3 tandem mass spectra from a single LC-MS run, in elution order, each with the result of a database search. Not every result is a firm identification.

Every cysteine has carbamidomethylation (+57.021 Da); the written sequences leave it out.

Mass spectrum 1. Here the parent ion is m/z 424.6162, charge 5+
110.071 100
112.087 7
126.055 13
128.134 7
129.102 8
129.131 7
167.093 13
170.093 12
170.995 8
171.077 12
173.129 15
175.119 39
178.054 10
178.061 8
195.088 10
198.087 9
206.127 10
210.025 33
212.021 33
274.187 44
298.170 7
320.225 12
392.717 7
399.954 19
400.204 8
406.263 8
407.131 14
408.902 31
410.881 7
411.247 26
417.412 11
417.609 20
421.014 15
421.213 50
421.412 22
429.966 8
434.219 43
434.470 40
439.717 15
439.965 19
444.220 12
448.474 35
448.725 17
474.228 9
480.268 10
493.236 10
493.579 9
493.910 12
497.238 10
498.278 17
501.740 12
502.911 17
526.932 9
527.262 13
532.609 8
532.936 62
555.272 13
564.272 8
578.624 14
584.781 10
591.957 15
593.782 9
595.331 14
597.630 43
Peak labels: y1 +R = 175.119; y2 +V = 274.187; y3 +H = 411.247; y3++ = 206.127; y4 +S = 498.278; y5 +P = 595.331; y5++ = 298.170; y11+++ = 400.204; y15+++ = 532.936; y16+++ +H = 578.624; y17+++ +G = 597.630; y4-H2O = 480.268; b2-H2O = 198.087; prec-H2O^5 = 421.014; prec-NH3^5 = 421.213; int GH-CO = 167.093; int GH = 195.088; Imm-H = 110.071; Imm-R-NH3 = 112.087; prec-NH3^5 isotope = 421.412
Potential peptides:
  QSLGHGRQGSGSRQ[+0.9840]SPSHVR | uncertain
  QSLGHGRQ[+0.9840]GSGSRQSPSHVR | outside chance
  Q[+0.9840]SLGHGRQGSGSRQSPSHVR | outside chance

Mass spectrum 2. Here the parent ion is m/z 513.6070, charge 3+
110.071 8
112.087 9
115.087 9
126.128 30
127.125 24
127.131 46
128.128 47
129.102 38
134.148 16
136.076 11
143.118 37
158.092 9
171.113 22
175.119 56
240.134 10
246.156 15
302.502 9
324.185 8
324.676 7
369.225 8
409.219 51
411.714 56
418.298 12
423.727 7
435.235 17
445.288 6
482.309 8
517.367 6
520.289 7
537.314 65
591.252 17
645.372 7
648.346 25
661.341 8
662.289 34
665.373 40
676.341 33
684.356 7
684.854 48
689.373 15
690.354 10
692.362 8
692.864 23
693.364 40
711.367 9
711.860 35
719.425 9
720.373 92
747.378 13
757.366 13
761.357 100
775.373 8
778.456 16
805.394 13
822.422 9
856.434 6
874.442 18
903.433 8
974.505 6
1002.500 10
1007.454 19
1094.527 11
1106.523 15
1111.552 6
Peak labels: y1 +R = 175.119; y2 +A = 246.156; y3 +Y = 409.219; y4 +K = 537.314; y5 +Q = 665.373; y6 +I = 778.456; y8 +W[+31.9898]D = 1111.552; y10++ +TR = 684.854; y11++ +A = 720.373; b2 +VA = 171.113; b6 = 761.357; b7 +I = 874.442; b8 +Q = 1002.500; y1-NH3 = 158.092; y4-NH3 = 520.289; y5-NH3 = 648.346; y5-NH3++ = 324.676; y8-NH3 = 1094.527; y10-NH3++ = 676.341; y11-H2O++ = 711.367; y11-NH3++ = 711.860; b7-H2O = 856.434; a2 = 143.118; a8 = 974.505; int TRW[+31.9898]D = 591.252; Imm-R-NH3 = 112.087; Imm-Y = 136.076
Potential peptides:
  VATRW[+31.9898]DIQKYAR | probable

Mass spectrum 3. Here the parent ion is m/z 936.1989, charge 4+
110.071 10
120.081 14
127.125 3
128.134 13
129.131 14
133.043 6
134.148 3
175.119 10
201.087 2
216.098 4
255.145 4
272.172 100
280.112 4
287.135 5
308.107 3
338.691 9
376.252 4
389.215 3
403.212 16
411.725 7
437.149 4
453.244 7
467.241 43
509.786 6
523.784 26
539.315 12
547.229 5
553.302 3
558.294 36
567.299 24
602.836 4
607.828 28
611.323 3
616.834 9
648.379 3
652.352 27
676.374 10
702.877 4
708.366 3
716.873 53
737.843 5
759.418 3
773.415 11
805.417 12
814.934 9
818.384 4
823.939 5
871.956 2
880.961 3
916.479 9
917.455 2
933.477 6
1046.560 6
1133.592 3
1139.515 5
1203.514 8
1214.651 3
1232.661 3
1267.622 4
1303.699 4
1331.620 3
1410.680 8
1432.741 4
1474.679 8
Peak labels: y1 +R = 175.119; b2 +QS = 216.098; b13 = 1432.741; b13++ = 716.873; b14++ +I = 773.415; b13-NH3++ = 708.366; Imm-H = 110.071; Imm-F = 120.081; Imm-C(cam) = 133.043
Potential peptides:
  QSIFRNIGTGVMQIETGPANHIFSCGADGTM[+15.9949]KMR picked at isotope +1 | outside chance
  QSIFRNIGTGVMQIETGPANHIFSCGADGTMKM[+15.9949]R picked at isotope +1 | outside chance
  QSIFRNIGTGVMQIETGPAN[+0.9840]HIFSCGADGTM[+15.9949]KMR | outside chance

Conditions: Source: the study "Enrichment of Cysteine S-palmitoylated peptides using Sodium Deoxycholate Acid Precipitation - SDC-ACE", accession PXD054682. The study's record names Acyrthosiphon pisum and Mus musculus. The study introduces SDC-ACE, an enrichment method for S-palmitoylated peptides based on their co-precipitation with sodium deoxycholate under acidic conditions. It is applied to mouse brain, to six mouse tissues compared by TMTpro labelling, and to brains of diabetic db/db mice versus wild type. Sample conditions: material: tissue membrane protein fraction (pooled TMT mix of six tissues); tmt channels: kidney, heart, brain, liver, brown adipose tissue, white adipose tissue (2 replicates each), tissue mixture; extract: SDC-ACE enriched de-palmitoylated peptides; method: TMTpro labelling, high pH RP fractionation, Orbitrap Exploris 480, HCD; fraction: high pH fraction 02. The protein sample was treated with trypsin for digestion. Fragmentation method: HCD.